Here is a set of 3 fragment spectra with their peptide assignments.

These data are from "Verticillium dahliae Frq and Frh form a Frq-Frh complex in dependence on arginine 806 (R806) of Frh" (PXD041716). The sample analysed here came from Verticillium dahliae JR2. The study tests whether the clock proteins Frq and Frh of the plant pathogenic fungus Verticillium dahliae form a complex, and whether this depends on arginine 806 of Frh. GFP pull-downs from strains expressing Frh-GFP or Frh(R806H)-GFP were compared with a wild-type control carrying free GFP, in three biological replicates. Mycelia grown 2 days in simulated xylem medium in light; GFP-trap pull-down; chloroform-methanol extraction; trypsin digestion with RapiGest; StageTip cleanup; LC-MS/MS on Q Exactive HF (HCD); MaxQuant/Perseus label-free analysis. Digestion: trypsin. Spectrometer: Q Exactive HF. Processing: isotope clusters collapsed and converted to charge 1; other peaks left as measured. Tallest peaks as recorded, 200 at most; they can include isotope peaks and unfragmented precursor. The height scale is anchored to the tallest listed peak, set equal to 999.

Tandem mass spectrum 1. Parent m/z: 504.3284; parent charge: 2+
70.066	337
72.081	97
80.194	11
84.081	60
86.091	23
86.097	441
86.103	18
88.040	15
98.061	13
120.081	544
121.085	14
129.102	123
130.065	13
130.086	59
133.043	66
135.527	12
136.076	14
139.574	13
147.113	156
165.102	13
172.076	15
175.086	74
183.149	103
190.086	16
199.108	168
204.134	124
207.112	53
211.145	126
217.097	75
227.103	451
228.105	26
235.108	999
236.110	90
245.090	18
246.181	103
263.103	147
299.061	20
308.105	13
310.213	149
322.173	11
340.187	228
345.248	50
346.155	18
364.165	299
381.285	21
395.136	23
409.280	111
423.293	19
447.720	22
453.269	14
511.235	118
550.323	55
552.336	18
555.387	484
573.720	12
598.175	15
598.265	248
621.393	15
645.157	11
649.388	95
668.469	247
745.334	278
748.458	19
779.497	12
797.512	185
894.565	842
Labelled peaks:
ion	m/z
y1	147.113
y2	246.181
y3	345.248
y5	555.387
y6	668.469
y7	797.512
y8	894.565
b2	211.145
b3	340.187
b4	453.269
b5	550.323
y1-H2O	129.102
y1-NH3	130.086
y7-H2O	779.497
b3-H2O	322.173
a2	183.149
internal PE-CO	199.108
internal PE	227.103
internal PLV	310.213
internal PLVV	409.280
internal IPLV	423.293
internal PEIPLV	649.388
immonium P	70.066
immonium V	72.081
immonium K-NH3	84.081
immonium L/I	86.097
internal PE M+1	228.105
Interpretation: IPEIPLVVK - 99%
Calculated mass: 1006.6427 Da | Mass error: -0.4 ppm | Intensity explained: 57%

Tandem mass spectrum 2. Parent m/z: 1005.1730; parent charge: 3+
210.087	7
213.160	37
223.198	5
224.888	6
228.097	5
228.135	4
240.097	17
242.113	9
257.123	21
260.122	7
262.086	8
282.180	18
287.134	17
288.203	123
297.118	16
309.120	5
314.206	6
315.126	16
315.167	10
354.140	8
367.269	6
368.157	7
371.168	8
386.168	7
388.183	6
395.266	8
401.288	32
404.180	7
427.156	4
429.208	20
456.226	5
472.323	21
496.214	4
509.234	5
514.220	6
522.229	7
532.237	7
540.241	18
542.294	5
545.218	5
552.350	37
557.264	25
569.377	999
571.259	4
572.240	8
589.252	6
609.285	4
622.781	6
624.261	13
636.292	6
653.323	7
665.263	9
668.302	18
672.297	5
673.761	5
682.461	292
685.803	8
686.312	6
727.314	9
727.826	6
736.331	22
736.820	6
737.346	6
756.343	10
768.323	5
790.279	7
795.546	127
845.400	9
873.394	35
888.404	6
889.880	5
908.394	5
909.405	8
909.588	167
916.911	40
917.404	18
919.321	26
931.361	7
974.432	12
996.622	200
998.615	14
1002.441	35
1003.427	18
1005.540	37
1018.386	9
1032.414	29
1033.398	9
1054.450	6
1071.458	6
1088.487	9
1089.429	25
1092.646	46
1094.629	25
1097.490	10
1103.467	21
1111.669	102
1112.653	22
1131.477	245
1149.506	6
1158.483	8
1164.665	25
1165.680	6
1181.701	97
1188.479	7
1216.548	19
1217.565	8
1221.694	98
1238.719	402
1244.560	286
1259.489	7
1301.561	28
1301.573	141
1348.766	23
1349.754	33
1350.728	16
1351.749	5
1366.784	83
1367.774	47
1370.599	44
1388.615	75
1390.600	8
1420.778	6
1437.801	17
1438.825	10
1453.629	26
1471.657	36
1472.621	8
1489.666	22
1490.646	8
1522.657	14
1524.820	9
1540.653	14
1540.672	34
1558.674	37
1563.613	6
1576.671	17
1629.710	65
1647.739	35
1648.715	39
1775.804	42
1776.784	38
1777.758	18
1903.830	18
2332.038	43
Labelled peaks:
ion	m/z
y2	288.203
y3	401.288
y4	472.323
y5	569.377
y6	682.461
y7	795.546
y8	909.588
y9	996.622
y11	1181.701
y12	1238.719
y13	1366.784
y14	1437.801
b2	213.160
b3	314.206
b6	736.331
b7	873.394
b8	1002.441
b9	1131.477
b10	1244.560
b10²⁺	622.781
b11	1301.573
b12	1388.615
b13	1489.666
b15	1647.739
b16	1775.804
b16²⁺	888.404
b17²⁺	916.911
b18	1903.830
b22	2332.038
y5-NH3	552.350
y10-H2O	1092.646
y11-NH3	1164.665
y12-NH3	1221.694
y13-H2O	1348.766
y13-NH3	1349.754
y14-NH3	1420.778
b4-H2O	456.226
b12-H2O	1370.599
b12-H2O²⁺	685.803
b13-H2O	1471.657
b14-H2O	1558.674
b15-H2O	1629.710
b17-NH3²⁺	908.394
a7	845.400
internal NL	228.135
internal TSA-H2O	242.113
internal AQG	257.123
internal TSA	260.122
internal TC(cam)	262.086
internal LPA	282.180
internal SAQ	287.134
internal SNL	315.167
internal QGAN	371.168
internal TSAQ	388.183
internal LLPA	395.266
internal NSNL	429.208
internal HEEI	509.234
b17²⁺ M+1	917.404
Interpretation: LVTC(cam)FDHEEIGSTSAQGANSNLLPAILR - 99%
Calculated mass: 3012.4975 Da | Mass error: -0.1 ppm | Intensity explained: 79%

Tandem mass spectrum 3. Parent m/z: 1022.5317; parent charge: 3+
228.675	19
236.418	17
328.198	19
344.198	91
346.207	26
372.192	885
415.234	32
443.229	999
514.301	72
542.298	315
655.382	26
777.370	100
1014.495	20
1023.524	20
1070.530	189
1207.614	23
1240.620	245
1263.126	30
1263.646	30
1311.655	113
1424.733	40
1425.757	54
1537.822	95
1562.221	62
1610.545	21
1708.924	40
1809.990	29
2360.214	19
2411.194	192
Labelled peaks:
ion	m/z
y3	346.207
y8	777.370
y11	1070.530
y13	1240.620
y14	1311.655
y15	1424.733
y16	1537.822
y25	2411.194
b3	372.192
b4	443.229
b5	542.298
b6	655.382
y3-H2O	328.198
a3	344.198
a4	415.234
a5	514.301
Interpretation: (pyro)-QFLAVIGDEDSVTGLLLAGIGHVSTGADQAK - 90%
Calculated mass: 3064.5717 Da | Mass error: +0.5 ppm | Intensity explained: 90%